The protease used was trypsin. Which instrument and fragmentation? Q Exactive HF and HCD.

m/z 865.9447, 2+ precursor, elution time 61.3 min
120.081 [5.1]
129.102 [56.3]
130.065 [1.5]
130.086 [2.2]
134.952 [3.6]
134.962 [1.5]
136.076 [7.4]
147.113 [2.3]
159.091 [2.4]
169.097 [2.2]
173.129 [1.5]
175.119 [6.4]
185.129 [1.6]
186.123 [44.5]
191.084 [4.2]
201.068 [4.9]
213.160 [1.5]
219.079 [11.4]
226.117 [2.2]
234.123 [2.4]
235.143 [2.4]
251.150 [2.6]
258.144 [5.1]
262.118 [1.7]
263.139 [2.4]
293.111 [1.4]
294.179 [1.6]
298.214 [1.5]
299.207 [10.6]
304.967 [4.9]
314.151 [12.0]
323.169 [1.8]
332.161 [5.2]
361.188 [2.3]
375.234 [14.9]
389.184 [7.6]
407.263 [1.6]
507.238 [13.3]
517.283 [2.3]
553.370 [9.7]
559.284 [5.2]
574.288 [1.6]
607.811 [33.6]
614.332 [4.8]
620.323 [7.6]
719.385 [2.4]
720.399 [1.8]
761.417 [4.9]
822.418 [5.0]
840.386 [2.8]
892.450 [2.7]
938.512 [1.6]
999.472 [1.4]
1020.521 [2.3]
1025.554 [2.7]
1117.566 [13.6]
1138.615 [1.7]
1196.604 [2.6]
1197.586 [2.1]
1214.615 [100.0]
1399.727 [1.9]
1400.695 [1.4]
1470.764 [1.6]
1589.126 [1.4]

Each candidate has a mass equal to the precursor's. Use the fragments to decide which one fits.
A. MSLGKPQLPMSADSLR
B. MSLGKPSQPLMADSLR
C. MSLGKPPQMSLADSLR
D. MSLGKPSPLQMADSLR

Option C. Matched b and y ions by option: 12 for A, 12 for B, 15 for C and 12 for D.

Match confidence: high
Peak assignments:
mz,ion
175.119,y1 +R
375.234,y3 +SL
761.417,y7
892.450,y8 +M
1020.521,y9 +Q
1117.566,y10 +P
559.284,y10++
1214.615,y11 +P
607.811,y11++
1399.727,y13 +GK
219.079,b2 +MS
332.161,b3 +L
389.184,b4 +G
517.283,b5 +K
614.332,b6 +P
1196.604,y11-H2O
1197.586,y11-NH3
201.068,b2-H2O
314.151,b3-H2O
822.418,b8-NH3
191.084,a2
361.188,a4
185.129,internal LA
186.123,internal GK
226.117,internal PQ
258.144,internal SLG
299.207,internal LGK
323.169,internal PPQ